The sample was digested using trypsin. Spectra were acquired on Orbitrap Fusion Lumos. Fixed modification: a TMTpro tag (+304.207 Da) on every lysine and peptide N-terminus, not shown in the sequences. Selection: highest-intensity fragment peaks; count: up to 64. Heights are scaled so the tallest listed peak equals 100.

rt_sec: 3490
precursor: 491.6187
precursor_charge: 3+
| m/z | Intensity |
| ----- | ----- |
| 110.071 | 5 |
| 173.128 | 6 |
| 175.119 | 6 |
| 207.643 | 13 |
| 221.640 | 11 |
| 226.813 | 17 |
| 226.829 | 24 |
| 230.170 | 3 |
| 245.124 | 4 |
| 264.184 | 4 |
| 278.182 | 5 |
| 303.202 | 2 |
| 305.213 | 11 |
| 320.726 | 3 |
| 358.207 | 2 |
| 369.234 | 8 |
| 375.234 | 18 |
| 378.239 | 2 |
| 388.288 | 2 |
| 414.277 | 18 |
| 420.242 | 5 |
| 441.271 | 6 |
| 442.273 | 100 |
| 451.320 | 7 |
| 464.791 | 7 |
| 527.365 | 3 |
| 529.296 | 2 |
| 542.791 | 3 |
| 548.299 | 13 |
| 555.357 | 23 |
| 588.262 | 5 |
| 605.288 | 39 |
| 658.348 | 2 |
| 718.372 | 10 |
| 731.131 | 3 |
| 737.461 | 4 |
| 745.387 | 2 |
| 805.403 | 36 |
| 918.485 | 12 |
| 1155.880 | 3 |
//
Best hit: HIISIN(+0.98)DLSR
Conf.: strong, 85%
Mods: deamidation on N6; Molecular formula: C58[13C]7H110N16[15N]2O20; Intensity explained: 72%; Measured neutral mass: 1471.834 Da; Residues whose order the peaks leave open: N6-D7, L8-S9
Marked peaks: 110.07 [H immonium], 175.12 [y1], 221.64 [b1++], 245.12 [y2-NH3], 278.18 [b2++], 305.21 [cleaved tag], 358.21 [y3-NH3], 369.23 [b4-H2O++], 375.23 [y3], 378.24 [b4++], 414.28 [a1], 442.27 [b1], 527.37 [a2], 555.36 [b2], 588.26 [y5-NH3], 605.29 [y5], 718.37 [y6], 737.46 [b4-H2O], 805.40 [y7], 918.49 [y8]